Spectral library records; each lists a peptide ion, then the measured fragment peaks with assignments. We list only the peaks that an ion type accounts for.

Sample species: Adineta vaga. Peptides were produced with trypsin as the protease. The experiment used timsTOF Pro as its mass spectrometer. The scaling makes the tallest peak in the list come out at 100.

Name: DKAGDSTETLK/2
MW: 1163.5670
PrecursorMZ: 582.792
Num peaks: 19
244.129 15 b2
297.157 4 b3-H2O
315.165 7 b3
361.247 4 y3
444.194 4 b9-H2O 2+
461.235 5 y9 2+
472.280 3 y4-H2O
487.217 7 b5
525.282 18 y10 2+
574.278 8 parent-NH3 2+
660.360 5 y6-H2O
678.361 10 y6
793.389 4 y7
804.332 8 b8
850.416 76 y8
887.365 5 b9-H2O
903.446 12 y9-H2O
905.386 8 b9
921.451 100 y9
How sure: 0.99

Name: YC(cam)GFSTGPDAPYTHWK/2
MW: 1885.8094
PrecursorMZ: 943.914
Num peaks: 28
324.100 46 b2
333.192 38 y2
381.124 68 b3
470.254 34 y3
500.198 51 a4
528.193 50 b4
571.301 38 y4
587.231 8 a5
615.225 26 b5
680.312 12 y12 2+
698.263 41 b6-H2O
716.270 21 b6
745.301 19 a7
773.291 59 b7
777.821 17 b14 2+
782.366 38 y14 2+
831.417 100 y6
870.864 10 b15 2+
902.454 86 y7
934.912 40 parent-H2O 2+
985.374 20 b9
1056.402 18 b10
1114.525 33 y9
1153.548 8 y10-H2O
1171.552 59 y10
1272.600 31 y11
1273.604 32 y11 isotope
1359.628 28 y12
How sure: 0.99

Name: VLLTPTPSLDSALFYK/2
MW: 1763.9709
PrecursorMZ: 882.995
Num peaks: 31
213.160 5 b2
300.156 7 int(TPT)
326.245 37 b3
328.224 6 int(LLT)
409.284 17 b4-H2O
427.292 87 b4
457.249 12 y3
524.347 8 b5
570.325 8 y4
570.801 32 y10 2+
607.385 11 b6-H2O
611.307 7 int(PTPSLD)
621.326 9 y11 2+
625.390 8 b6
660.851 8 y12-H2O 2+
661.344 9 y12-NH3 2+
669.852 100 y12 2+
711.374 5 y6-NH3
720.376 58 y13 2+
728.398 19 y6
767.918 5 y14-H2O 2+
768.422 7 y14-H2O 2+ isotope
776.921 8 y14 2+
843.429 15 y7
873.985 22 parent-H2O 2+
874.489 44 parent-NH3 2+
1140.595 41 y10
1241.639 7 y11
1338.694 94 y12
1439.742 7 y13
1440.748 7 y13 isotope
How sure: 0.99